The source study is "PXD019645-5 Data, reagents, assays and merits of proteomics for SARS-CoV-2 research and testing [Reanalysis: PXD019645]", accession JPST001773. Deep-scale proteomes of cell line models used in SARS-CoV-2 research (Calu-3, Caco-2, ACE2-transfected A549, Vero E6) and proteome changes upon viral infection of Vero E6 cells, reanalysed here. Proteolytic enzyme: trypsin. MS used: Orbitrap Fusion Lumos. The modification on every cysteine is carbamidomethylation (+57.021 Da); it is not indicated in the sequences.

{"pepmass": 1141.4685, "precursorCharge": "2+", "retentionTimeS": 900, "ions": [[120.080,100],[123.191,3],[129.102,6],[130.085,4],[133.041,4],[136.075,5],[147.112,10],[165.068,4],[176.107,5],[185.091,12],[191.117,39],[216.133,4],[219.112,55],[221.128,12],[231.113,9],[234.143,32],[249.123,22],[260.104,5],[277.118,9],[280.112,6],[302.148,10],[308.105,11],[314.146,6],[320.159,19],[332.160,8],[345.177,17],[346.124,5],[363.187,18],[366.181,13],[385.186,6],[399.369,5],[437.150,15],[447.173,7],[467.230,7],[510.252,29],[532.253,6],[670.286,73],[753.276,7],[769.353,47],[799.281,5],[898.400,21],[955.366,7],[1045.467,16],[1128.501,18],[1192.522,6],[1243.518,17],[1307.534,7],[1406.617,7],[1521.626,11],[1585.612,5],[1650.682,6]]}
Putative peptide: FAFTTEDYDM[Oxidation]FEVCFESK
Estimated confidence: near certain
Other candidates: nothing close
Modified residues: oxidation on M10
Calculated monoisotopic mass: 2280.9231 Da
Mass error: -0.3 ppm
Matched intensity: 85%
Backbone bonds with an ion: 13 of 17
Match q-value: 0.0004
Measured neutral mass: 2280.922 Da
Peak annotations: 120.08 imm F, 129.10 y(1)-18, 130.09 y(1)-17, 136.08 imm Y, 147.11 y(1), 191.12 a(2), 216.13 y(2)-18, 219.11 b(2), 221.13 internal FT-28, 231.11 internal FT-18, 234.14 y(2), 249.12 internal FT, 260.10 internal VC, 277.12 internal FE, 280.11 internal CF-28, 302.15 internal AFT-18, 308.11 internal CF, 320.16 internal AFT, 345.18 y(3)-18, 346.12 internal TED, 363.19 y(3), 366.18 b(3), 437.15 internal CFE, 447.17 internal TTED, 467.23 b(4), 510.25 y(4), 670.29 y(5), 769.35 y(6), 898.40 y(7), 1045.47 y(8), 1128.50 y(9)-64, 1307.53 y(10), 1521.63 y(12)-64, 1585.61 y(12)